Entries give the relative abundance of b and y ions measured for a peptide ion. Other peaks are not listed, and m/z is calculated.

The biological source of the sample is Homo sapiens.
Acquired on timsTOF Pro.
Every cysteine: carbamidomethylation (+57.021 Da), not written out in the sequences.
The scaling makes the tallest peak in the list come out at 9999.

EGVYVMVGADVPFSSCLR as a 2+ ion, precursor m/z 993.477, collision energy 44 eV
<peaks>
449.203  4379 "b4"
548.271  8935 "b5"
622.298  4143 "y5"
679.312  8461 "b6"
778.380  6982 "b7"
866.419  9999 "y7"
906.439  1420 "b9"
965.487  4260 "y8"
1021.466  2544 "b10"
1080.514  4970 "y9"
1120.534  1065 "b11"
1151.551  3491 "y10"
1208.573  1893 "y11"
1307.641  4438 "y12"
1438.682  1065 "y13"
</peaks>

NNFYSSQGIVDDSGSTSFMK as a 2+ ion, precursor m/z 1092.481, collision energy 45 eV
<peaks>
278.153  3222 "y2"
376.162  5620 "b3"
539.225  9999 "b4"
613.301  6611 "y5"
841.348  7934 "b7"
844.387  5869 "y8"
959.414  826 "y9"
1011.453  7192 "b9"
1074.441  7192 "y10"
1110.521  4545 "b10"
1173.509  6362 "y11"
1343.615  5620 "y13"
1471.673  1570 "y14"
1645.737  3388 "y16"
</peaks>

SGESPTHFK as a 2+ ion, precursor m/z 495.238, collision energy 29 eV
<peaks>
294.181  3774 "y2"
431.240  5961 "y3"
458.188  3510 "b5"
532.288  4899 "y4"
629.341  9999 "y5"
716.373  3047 "y6"
845.415  662 "y7"
902.437  6093 "y8"
</peaks>

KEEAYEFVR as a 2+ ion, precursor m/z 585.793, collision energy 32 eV
<peaks>
258.145  4965 "b2"
421.256  4694 "y3"
550.298  4965 "y4"
713.362  5170 "y5"
750.330  8027 "b6"
784.399  3742 "y6"
913.441  9999 "y7"
1042.484  3130 "y8"
</peaks>

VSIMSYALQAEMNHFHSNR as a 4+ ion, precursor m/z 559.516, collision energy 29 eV
<peaks>
376.194  3640 "y3"
431.232  4101 "b4"
518.264  4768 "b5"
521.735  5488 "y8^2"
586.257  7538 "y9^2"
621.775  9999 "y10^2"
660.321  4204 "y5"
685.805  4306 "y11^2"
752.365  3947 "b7"
797.380  6205 "y6"
1242.543  3332 "y10"
</peaks>

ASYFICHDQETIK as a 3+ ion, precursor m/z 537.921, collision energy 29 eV
<peaks>
435.719  4863 "y7^2"
469.208  5820 "b4"
515.735  5136 "y8^2"
572.277  5341 "y9^2"
727.343  9999 "y11^2"
733.373  1918 "y6"
870.432  5888 "y7"
994.409  4245 "b8"
1030.462  4040 "y8"
1143.546  2876 "y9"
</peaks>

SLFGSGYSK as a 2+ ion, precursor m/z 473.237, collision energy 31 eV
<peaks>
397.208  4538 "y3"
454.230  9999 "y4"
492.245  6845 "b5"
541.262  9076 "y5"
549.267  5229 "b6"
598.283  4231 "y6"
</peaks>

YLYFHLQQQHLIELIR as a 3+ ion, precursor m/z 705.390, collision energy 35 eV
<peaks>
277.155  5126 "b2"
401.287  5297 "y3"
440.218  4272 "b3"
447.282  6454 "y7^2"
530.330  1837 "y4"
611.306  3120 "b9^2"
639.370  1666 "y10^2"
643.414  9442 "y5"
679.836  3462 "b10^2"
695.912  4060 "y11^2"
724.345  2563 "b5"
736.378  4528 "b11^2"
756.498  4785 "y6"
764.441  9999 "y12^2"
837.429  1623 "b6"
837.976  3120 "y13^2"
893.557  2179 "y7"
919.507  4743 "y14^2"
965.488  3803 "b7"
1021.615  5854 "y8"
1093.547  2051 "b8"
1149.674  4528 "y9"
1277.732  2179 "y10"
1390.817  1837 "y11"
</peaks>

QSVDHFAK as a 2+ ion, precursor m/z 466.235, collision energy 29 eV
<peaks>
218.150  5117 "y2"
365.218  4187 "y3"
502.277  4882 "y4"
567.252  5815 "b5"
617.304  5580 "y5"
716.373  9999 "y6"
785.358  5580 "b7"
803.405  8525 "y7"
</peaks>

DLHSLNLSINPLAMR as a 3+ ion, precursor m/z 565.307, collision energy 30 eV
<peaks>
294.170  6420 "y5^2"
306.159  4755 "y2"
366.177  2500 "b3"
377.197  6176 "y3"
453.209  4755 "b4"
490.281  2500 "y4"
566.293  4951 "b5"
587.333  9999 "y5"
680.336  5737 "b6"
701.376  1765 "y6"
793.420  5195 "b7"
814.460  4118 "y7"
880.452  5439 "b8"
901.492  2990 "y8"
993.536  2206 "b9"
1107.579  3332 "b10"
</peaks>

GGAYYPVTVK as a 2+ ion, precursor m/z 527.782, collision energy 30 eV
<peaks>
347.229  2800 "y3"
446.297  4499 "y4"
512.214  4150 "b5"
543.350  9999 "y5"
706.413  7499 "y6"
869.477  4851 "y7"
940.514  2749 "y8"
</peaks>